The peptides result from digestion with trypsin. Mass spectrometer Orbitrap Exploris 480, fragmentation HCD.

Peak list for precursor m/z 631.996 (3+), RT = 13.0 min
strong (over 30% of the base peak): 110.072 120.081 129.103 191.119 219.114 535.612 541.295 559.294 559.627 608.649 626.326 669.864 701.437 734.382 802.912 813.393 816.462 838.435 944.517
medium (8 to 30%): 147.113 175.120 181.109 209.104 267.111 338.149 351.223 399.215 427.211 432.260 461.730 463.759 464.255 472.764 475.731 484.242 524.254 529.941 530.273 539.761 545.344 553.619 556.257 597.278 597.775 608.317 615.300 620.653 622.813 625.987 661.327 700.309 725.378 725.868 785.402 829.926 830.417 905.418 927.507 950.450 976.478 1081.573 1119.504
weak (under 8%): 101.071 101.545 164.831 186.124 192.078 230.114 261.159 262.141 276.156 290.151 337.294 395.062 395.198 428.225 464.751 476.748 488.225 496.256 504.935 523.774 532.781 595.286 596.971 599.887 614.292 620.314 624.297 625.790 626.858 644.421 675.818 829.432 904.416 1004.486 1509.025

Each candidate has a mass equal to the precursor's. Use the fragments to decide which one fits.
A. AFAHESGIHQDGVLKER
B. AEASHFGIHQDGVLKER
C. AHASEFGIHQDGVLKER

A (AFAHESGIHQDGVLKER).

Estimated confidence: firm
Identified fragments:
101.071 imm(Q)
110.072 imm(H)
120.081 imm(F)
175.120 y1
181.109 internal-AH-CO
191.119 a2
209.104 internal-AH
219.114 b2
267.111 internal-HE
290.151 b3
338.149 internal-AHE
351.223 y6^2
399.215 a4
427.211 b4
432.260 y3
463.759 y8-H2O^2
464.255 y8-NH3^2
472.764 y8^2
475.731 b9^2
532.781 y9-NH3^2
535.612 y14^3
539.761 b10^2
541.295 y9^2
545.344 y4
556.257 b5
559.294 y15^3
559.627 y15^3 iso1
597.278 b11^2
597.775 b11^2 iso1
608.317 y16^3
608.649 y16^3 iso1
625.790 b12^2
625.987 precursor-H2O^3
626.326 precursor-NH3^3
644.421 y5
669.864 y12^2
700.309 b7
701.437 y6
725.378 y13-H2O^2
725.868 y13-NH3^2
734.382 y13^2
785.402 a8
802.912 y14^2
813.393 b8
816.462 y7
829.432 y15-H2O^2
829.926 y15-NH3^2
838.435 y15^2
927.507 y8-NH3
944.517 y8
950.450 b9
1081.573 y9